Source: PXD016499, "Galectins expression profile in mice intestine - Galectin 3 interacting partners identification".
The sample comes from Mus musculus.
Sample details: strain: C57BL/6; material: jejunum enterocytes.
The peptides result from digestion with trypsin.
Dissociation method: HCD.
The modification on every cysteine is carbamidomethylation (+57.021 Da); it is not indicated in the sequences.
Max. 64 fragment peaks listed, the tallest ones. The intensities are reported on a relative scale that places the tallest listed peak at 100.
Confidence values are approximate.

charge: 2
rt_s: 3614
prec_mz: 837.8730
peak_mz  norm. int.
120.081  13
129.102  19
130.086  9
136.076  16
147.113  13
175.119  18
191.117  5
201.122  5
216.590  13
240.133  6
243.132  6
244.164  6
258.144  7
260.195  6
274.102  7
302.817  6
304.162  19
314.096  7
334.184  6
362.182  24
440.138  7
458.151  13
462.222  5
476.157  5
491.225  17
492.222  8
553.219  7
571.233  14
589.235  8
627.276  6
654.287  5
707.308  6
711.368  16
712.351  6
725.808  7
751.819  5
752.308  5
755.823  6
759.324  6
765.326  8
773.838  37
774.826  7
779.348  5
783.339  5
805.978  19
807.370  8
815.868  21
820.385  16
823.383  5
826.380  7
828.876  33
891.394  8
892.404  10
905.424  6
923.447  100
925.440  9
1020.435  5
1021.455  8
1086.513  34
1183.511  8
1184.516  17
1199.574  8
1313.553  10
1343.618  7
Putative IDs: {"DSEGSLYPDGSSGYLK": 0.90}
Mods: none | Formula: C72H107N17O29 | Precursor error: -6.3 ppm | Share of listed intensity explained: 46% | Bond coverage: 8 of 15 | From protein: Hephaestin (Heph, Q9Z0Z4) | Protein positions: 135-150 | Organism: Mus musculus | Measured neutral mass: 1673.731 Da
Explained peaks: 147.11 y_1 | 260.20 y_2 | 711.37 y_7 | 826.38 y_8 | 923.45 y_9 | 462.22 y_9^2+ | 1086.51 y_10 | 1199.57 y_11 | 1343.62 y_13 | 476.16 b_5 | 589.24 b_6 | 752.31 b_7 | 129.10 y_1-H2O | 130.09 y_1-NH3 | 905.42 y_9-H2O | 314.10 b_3-H2O | 458.15 b_5-H2O | 571.23 b_6-H2O | 828.88 p-H2O^2+ | 240.13 int GSL-H2O | 258.14 int GSL | 274.10 int SEG | 136.08 Y immonium